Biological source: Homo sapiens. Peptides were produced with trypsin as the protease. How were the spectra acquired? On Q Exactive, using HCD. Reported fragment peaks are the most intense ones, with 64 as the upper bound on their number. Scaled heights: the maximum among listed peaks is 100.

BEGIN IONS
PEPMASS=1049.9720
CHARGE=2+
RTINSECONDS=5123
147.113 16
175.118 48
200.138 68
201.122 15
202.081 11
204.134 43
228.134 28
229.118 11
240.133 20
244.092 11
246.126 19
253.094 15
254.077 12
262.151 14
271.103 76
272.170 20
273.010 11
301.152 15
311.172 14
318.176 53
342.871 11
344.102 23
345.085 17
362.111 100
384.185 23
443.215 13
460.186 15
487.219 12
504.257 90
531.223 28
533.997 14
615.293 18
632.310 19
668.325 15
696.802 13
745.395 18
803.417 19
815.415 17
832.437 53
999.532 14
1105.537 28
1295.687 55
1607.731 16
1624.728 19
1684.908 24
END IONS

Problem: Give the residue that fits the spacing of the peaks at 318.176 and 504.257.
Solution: The gap amounts to 186.081; the matching residue is tryptophan (W) at residue mass 186.079.

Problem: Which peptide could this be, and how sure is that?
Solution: NSC(+57.02)ISGNNFSWSLQWNGK 99%

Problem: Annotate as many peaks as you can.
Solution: {"y1": 147.113, "y2": 204.134, "y3": 318.176, "y4": 504.257, "y5": 632.310, "y6": 745.395, "y7": 832.437, "y9": 1105.537, "y14": 1624.728, "b2": 202.081, "b3": 362.111, "y3-NH3": 301.152, "y4-NH3": 487.219, "y5-NH3": 615.293, "y7-NH3": 815.415, "y14-NH3": 1607.731, "b3-H2O": 344.102, "b3-NH3": 345.085, "internal IS": 201.122}

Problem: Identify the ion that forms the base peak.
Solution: m/z 362.111, ion b3, the first 3 residues (NSC), charge 1+.

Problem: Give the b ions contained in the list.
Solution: b2 and b3.